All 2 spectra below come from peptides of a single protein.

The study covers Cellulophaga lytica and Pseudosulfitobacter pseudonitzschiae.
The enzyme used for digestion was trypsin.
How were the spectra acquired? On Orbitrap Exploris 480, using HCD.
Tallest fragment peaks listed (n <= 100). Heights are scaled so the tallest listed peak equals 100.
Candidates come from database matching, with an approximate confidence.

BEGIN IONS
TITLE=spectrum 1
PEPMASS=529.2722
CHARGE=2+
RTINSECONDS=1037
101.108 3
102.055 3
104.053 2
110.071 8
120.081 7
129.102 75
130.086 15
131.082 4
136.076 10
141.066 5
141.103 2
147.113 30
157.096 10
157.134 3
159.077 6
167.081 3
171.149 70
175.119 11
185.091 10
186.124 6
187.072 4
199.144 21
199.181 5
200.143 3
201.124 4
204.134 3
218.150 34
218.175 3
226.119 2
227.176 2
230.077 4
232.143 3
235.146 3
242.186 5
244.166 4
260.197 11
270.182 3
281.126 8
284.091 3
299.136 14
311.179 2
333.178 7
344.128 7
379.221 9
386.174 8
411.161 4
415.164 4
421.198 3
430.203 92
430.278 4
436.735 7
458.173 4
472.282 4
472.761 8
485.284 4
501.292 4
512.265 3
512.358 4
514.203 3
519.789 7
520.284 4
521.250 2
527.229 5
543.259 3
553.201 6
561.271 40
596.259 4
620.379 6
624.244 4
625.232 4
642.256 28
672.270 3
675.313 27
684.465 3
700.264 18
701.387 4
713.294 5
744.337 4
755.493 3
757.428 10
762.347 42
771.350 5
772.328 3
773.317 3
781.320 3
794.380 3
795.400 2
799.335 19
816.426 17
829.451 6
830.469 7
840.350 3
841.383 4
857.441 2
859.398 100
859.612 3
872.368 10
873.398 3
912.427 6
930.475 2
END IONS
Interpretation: VVPSNPMDAK
Conf.: 99%
Other candidates: none in contention
Labelled peaks:
- y1, 147.113
- y2, 218.150
- y3, 333.178
- y5, 561.271
- y6, 675.313
- y7, 762.347
- y8, 859.398
- y8 2+, 430.203
- b2, 199.144
- y1-H2O, 129.102
- y1-NH3, 130.086
- y2-NH3, 201.124
- y5-H2O, 543.259
- y7-H2O, 744.337
- y8-H2O, 841.383
- y8-H2O 2+, 421.198
- a2, 171.149
- int. PS-CO, 157.096
- int. DA-CO, 159.077
- int. PS-H2O, 167.081
- int. PS, 185.091
- int. DA, 187.072
- int. PSN-H2O, 281.126
- int. PSN, 299.136
- int. PMD, 344.128
- int. PMDA, 415.164
- int. NPMD, 458.173
- int. PSNPM, 527.229
- int. PSNPMD, 642.256
- imm. K, 101.108
- imm. M, 104.053

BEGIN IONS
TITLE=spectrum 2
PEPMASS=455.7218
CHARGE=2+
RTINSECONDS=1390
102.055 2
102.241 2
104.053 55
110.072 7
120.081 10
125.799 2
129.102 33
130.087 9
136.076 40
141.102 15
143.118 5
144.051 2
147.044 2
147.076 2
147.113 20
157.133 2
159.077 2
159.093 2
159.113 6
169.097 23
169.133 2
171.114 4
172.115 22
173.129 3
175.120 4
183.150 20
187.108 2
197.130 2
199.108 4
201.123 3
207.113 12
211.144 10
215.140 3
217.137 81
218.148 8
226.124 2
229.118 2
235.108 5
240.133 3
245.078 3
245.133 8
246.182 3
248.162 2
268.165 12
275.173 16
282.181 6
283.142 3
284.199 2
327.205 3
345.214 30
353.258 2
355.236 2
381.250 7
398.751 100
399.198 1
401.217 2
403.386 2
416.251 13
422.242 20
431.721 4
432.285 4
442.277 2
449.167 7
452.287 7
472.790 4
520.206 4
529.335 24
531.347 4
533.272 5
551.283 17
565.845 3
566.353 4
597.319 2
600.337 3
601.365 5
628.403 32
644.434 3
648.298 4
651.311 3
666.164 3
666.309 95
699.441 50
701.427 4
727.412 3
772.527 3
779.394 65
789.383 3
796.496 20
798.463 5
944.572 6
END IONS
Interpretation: MLDEFGAK
Conf.: 99%
Other candidates: none in contention
Labelled peaks:
- y1, 147.113
- y2, 218.148
- y3, 275.173
- y4, 422.242
- y5, 551.283
- y6, 666.309
- y7, 779.394
- b2, 245.133
- y1-H2O, 129.102
- y1-NH3, 130.087
- y2-NH3, 201.123
- y5-H2O, 533.272
- y6-H2O, 648.298
- a2, 217.137
- int. DEFG, 449.167
- imm. E, 102.055
- imm. M, 104.053
- imm. F, 120.081

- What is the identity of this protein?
  Pyruvate dehydrogenase (Acetyl-transferring) (Celly_1956, F0RD77, Cellulophaga lytica).

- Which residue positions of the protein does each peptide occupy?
  MLDEFGAK (44-51), VVPSNPMDAK (146-155).

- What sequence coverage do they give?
  They account for 18 of the protein's 325 residues (6%).